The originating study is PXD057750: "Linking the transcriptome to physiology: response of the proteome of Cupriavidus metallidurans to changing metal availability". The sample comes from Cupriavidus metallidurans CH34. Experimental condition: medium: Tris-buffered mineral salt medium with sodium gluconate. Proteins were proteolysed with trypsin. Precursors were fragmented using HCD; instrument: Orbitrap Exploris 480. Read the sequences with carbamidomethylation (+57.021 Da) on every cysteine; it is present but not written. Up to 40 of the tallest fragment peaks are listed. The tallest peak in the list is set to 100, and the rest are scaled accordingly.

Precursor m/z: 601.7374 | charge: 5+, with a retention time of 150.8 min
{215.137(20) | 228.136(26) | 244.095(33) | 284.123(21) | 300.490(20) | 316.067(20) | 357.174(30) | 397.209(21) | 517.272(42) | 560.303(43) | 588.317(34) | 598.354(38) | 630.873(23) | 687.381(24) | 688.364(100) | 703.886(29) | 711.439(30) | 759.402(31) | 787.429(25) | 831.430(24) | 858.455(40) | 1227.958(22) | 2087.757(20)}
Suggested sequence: LKVEQIPADIGAEITLDQVLAVGAGDQIK
Match confidence: 0.60
Competing matches: something else - 0.40
Peak identities: y5 560.303 | y7 688.364 | y8 787.429 | b5 598.354 | b6 711.439 | int(AVG) 228.136 | int(PAD) 284.123 | int(VEQ) 357.174 | int(IPAD) 397.209